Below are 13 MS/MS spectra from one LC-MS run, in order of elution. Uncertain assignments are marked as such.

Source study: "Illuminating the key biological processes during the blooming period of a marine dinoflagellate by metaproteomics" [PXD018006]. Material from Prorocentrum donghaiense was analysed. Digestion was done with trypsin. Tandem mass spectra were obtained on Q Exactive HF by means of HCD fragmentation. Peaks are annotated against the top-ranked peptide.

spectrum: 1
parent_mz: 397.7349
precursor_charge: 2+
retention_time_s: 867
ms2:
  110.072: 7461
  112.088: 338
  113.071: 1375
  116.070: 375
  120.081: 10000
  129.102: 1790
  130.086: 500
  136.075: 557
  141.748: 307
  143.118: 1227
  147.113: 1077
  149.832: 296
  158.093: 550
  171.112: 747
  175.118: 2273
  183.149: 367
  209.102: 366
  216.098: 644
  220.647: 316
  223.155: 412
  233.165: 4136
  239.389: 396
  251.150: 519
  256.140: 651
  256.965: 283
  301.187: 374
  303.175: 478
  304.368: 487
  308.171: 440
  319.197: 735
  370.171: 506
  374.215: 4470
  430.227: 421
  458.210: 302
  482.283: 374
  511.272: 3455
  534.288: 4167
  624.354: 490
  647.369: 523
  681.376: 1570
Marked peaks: y1+ +R = 175.118 | y2+ +Q = 303.175 | y3+ +A = 374.215 | y4+ +H = 511.272 | y4++ = 256.140 | y5+ +L = 624.354 | y6+ +G = 681.376 | b2+ +LG = 171.112 | y1-NH3+ = 158.093 | a2+ = 143.118 | int. HA = 209.102 | int. LH-CO = 223.155 | int. LH = 251.150 | int. GLH = 308.171 | Imm-H = 110.072 | Imm-R-NH3 = 112.088
Candidate sequences:
- LGLHAQR | 95%

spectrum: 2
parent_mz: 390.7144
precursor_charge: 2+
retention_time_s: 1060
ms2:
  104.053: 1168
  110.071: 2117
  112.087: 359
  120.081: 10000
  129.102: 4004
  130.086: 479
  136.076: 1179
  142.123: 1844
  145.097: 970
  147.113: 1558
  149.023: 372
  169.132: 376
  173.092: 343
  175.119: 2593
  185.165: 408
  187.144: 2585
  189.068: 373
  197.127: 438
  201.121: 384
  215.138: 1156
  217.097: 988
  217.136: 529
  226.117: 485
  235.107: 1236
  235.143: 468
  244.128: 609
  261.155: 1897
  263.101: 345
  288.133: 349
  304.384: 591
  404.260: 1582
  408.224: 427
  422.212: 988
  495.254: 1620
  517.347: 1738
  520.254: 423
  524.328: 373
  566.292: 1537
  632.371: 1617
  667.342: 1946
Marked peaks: y1+ +K = 147.113 | y2+ +N = 261.155 | y3+ +F = 408.224 | y4+ +S = 495.254 | y5+ +A = 566.292 | y6+ +T = 667.342 | b2+ +IT = 215.138 | y1-H2O+ = 129.102 | y1-NH3+ = 130.086 | y2-NH3+ = 244.128 | b2-H2O+ = 197.127 | a2+ = 187.144 | int. TA-CO = 145.097 | int. TA = 173.092 | int. SF-H2O = 217.097 | int. SF = 235.107 | Imm-F = 120.081
Candidate sequences:
- ITASFNK | 98%

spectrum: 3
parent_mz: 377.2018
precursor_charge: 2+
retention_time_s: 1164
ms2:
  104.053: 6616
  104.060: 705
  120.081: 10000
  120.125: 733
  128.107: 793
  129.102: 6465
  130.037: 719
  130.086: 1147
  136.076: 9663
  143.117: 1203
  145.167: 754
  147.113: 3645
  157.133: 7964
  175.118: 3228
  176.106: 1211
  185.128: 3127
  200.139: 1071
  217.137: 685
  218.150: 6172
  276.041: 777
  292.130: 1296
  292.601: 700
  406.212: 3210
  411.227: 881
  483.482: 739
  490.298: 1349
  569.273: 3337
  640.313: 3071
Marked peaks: y1+ +K = 147.113 | y2+ +A = 218.150 | y4+ +GM = 406.212 | y5+ +Y = 569.273 | y6+ +A = 640.313 | b2+ +LA = 185.128 | y1-H2O+ = 129.102 | y1-NH3+ = 130.086 | y2-H2O+ = 200.139 | a2+ = 157.133 | int. AYG = 292.130 | Imm-M = 104.053 | Imm-Y = 136.076
Candidate sequences:
- LAYGMAK | 85%
- something else | 15%

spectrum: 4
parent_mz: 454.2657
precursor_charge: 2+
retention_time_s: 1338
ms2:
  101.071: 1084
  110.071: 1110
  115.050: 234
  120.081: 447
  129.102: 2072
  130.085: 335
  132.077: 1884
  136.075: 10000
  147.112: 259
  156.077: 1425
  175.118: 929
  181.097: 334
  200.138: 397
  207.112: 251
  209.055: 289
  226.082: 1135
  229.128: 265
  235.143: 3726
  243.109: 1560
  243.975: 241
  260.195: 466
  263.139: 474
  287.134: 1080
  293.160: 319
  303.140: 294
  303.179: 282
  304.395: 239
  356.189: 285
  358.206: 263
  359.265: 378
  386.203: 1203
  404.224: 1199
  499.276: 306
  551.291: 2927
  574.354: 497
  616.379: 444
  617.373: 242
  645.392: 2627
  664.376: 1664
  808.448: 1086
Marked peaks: y1+ +K = 147.112 | y2+ +L = 260.195 | y3+ +V = 359.265 | y5+ +SQ = 574.354 | y6+ +A = 645.392 | y7+ +Y = 808.448 | b2+ +VY = 263.139 | y1-H2O+ = 129.102 | y1-NH3+ = 130.085 | a2+ = 235.143 | int. ASQ = 287.134 | int. ASQV = 386.203 | Imm-Q = 101.071 | Imm-Y = 136.075
Candidate sequences:
- VYASQVLK | 95%

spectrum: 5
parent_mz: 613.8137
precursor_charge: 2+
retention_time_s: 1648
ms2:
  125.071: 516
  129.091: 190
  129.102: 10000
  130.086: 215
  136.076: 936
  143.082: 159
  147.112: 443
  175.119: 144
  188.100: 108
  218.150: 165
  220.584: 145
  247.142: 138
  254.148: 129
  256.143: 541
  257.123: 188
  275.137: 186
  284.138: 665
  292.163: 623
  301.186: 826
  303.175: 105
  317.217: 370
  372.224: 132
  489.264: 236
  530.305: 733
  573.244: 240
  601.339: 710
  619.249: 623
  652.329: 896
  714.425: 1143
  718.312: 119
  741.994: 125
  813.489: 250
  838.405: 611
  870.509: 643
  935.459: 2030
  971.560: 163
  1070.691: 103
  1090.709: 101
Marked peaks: none made
Candidate sequences: unidentified

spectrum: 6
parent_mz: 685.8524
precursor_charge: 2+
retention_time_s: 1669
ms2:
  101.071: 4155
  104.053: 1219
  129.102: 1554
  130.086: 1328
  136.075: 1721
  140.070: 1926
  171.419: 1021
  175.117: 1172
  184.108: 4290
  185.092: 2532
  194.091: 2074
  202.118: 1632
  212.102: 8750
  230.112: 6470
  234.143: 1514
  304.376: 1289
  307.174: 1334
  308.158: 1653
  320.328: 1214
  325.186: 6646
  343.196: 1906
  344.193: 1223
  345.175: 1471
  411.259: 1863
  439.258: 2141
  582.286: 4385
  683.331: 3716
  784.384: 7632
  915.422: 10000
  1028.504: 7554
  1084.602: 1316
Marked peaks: y2+ +SK = 234.143 | y5+ +GYQ = 582.286 | y6+ +T = 683.331 | y7+ +T = 784.384 | y8+ +M = 915.422 | y9+ +I = 1028.504 | b2+ +QT = 230.112 | b3+ +I = 343.196 | y1-H2O+ = 129.102 | y1-NH3+ = 130.086 | y3-H2O+ = 344.193 | y3-NH3+ = 345.175 | b2-H2O+ = 212.102 | b3-H2O+ = 325.186 | b4-NH3+ = 439.258 | a1+ = 101.071 | a2+ = 202.118 | Imm-M = 104.053 | Imm-Y = 136.075
Candidate sequences:
- QTIIMTTGYQSK | 99%

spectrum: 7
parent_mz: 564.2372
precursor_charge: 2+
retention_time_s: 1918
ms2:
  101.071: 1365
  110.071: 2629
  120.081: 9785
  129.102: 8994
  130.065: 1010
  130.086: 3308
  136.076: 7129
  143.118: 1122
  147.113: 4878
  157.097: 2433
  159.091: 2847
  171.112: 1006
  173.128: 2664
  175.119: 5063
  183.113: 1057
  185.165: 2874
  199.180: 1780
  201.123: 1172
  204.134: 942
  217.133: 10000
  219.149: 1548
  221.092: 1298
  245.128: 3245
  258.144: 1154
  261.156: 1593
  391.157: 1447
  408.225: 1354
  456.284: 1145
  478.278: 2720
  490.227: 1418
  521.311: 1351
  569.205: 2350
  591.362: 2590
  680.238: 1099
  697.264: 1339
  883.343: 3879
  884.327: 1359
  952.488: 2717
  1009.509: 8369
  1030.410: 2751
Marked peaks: none made
Candidate sequences: unknown

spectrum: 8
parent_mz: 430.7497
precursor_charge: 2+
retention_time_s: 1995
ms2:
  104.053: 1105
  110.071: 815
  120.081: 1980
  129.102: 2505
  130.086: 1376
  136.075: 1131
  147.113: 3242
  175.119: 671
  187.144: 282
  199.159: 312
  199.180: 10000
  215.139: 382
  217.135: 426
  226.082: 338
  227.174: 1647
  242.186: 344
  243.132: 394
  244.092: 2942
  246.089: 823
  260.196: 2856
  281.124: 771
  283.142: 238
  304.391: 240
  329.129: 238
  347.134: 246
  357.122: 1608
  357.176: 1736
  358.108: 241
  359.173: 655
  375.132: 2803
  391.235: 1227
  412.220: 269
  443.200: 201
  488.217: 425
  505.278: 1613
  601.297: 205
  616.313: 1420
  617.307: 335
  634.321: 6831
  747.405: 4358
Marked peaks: none made
Candidate sequences: unknown

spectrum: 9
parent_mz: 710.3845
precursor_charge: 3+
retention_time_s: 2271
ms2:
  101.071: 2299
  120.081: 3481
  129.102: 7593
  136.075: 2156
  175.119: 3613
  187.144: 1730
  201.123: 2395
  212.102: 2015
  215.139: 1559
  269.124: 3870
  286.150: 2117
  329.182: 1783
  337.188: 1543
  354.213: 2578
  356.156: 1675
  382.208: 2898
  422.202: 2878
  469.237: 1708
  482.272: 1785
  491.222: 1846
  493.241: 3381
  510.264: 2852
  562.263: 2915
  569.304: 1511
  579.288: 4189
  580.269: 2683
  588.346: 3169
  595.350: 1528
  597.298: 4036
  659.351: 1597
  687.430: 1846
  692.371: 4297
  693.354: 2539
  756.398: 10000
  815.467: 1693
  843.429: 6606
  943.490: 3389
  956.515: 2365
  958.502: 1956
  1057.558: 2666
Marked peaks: none made
Candidate sequences: none found

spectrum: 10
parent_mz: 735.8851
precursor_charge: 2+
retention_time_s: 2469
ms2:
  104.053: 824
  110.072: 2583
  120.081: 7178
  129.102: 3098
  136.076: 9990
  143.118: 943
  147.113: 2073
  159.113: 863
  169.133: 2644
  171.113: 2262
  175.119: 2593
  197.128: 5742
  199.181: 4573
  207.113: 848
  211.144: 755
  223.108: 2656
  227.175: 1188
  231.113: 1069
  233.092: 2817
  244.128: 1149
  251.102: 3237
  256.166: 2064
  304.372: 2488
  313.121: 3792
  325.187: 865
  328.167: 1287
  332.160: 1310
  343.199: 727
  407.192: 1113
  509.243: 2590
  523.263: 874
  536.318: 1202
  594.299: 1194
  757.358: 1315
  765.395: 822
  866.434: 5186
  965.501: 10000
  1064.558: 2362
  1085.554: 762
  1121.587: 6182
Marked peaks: y1+ +R = 175.119 | y4+ +IFT = 536.318 | y6+ +ND = 765.395 | y7+ +T = 866.434 | y8+ +V = 965.501 | y10+ +GV = 1121.587 | b2+ +YS = 251.102 | b4+ +VG = 407.192 | b2-H2O+ = 233.092 | b3-H2O+ = 332.160 | a2+ = 223.108 | int. SVG = 244.128 | int. VGV = 256.166 | int. SVGV = 343.199 | Imm-F = 120.081 | Imm-Y = 136.076
Candidate sequences:
- YSVGVVTNDIFTR | 99%

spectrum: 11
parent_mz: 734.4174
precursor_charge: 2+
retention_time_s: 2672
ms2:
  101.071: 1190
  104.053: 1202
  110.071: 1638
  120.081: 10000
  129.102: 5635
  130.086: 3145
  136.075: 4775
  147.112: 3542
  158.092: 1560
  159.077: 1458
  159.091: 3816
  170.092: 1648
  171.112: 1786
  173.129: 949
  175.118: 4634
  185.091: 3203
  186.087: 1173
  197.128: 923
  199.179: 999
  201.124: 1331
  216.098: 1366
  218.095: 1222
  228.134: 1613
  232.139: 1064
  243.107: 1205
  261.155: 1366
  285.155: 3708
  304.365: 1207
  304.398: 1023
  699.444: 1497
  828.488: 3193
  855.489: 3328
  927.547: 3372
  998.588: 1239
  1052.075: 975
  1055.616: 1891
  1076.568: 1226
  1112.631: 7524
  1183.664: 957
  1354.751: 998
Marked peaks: y1+ +R = 175.118 | y6+ = 699.444 | y7+ +E = 828.488 | y8+ +V = 927.547 | y9+ +A = 998.588 | y10+ +G = 1055.616 | y11+ +G = 1112.631 | y12+ +A = 1183.664 | y14+ +GN = 1354.751 | b2+ +IG = 171.112 | b3+ +N = 285.155 | y1-NH3+ = 158.092 | int. AGG = 186.087 | int. GAV = 228.134 | int. GNA = 243.107
Candidate sequences:
- IGNAGGAVENLLLAR | 99%

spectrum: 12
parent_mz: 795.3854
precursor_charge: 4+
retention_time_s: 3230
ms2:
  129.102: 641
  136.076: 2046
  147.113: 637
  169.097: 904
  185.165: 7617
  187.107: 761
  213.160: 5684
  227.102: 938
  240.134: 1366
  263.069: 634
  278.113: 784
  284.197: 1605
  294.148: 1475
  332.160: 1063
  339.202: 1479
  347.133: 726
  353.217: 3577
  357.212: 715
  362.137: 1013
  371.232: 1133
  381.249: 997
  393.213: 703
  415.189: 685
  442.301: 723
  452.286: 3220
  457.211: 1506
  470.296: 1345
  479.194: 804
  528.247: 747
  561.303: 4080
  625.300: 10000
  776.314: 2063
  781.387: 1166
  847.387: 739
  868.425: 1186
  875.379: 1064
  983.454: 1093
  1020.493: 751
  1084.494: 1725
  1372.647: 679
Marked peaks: y1+ +K = 147.113 | y2+ +M[Oxidation] = 294.148 | y3+ +Y = 457.211 | y4+ +A = 528.247 | y5+ +P = 625.300 | y7+ +GV = 781.387 | y8+ +S = 868.425 | y9+ +D = 983.454 | y10+ +T = 1084.494 | b2+ +VI = 213.160 | b3+ +A = 284.197 | b4+ +S = 371.232 | b5+ +V = 470.296 | y1-H2O+ = 129.102 | y3-CH4SO+ = 393.213 | y5-CH4SO+ = 561.303 | y10-CH4SO+ = 1020.493 | b4-H2O+ = 353.217 | b5-H2O+ = 452.286 | a2+ = 185.165 | a5+ = 442.301 | int. PA = 169.097 | int. SV = 187.107 | int. PE = 227.102 | int. M[Oxidation]D = 263.069 | int. YN = 278.113 | int. PAY = 332.160 | int. VM[Oxidation]D = 362.137 | int. PAYM[Oxidation] = 479.194 | Imm-Y = 136.076
Candidate sequences:
- VIASVPESTVM[Oxidation]DVYNSVSSITDSGVPAYM[Oxidation]K | 90%

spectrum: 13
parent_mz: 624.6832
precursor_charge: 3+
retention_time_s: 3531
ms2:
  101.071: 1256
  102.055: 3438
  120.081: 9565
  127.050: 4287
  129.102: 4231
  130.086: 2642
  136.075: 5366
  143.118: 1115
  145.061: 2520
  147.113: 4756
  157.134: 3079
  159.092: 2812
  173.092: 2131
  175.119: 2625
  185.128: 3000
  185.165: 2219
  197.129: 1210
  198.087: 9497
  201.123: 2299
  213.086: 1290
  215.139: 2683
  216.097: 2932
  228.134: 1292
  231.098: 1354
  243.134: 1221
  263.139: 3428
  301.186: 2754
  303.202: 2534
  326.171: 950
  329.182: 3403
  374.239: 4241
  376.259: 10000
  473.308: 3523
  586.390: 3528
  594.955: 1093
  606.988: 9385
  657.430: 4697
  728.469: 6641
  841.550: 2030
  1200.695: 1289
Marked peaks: none made
Candidate sequences: unknown